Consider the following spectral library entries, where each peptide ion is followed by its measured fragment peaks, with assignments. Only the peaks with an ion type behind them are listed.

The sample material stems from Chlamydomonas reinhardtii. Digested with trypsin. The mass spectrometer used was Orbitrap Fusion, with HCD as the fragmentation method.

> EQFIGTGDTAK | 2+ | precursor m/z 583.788
120.08/24.3 imm. F
129.10/6.3 y1-H2O
218.15/6.5 y2
240.10/28.9 b2-H2O
241.08/6.1 b2-NH3
258.11/26.3 b2
319.20/9.7 y3
387.17/32.3 b3-H2O
405.18/13.1 b3
491.25/7.3 y5
592.29/11.6 y6
631.30/10.7 y7-H2O
649.31/100.0 y7
762.40/30.0 y8
909.47/37.9 y9
How sure: 99%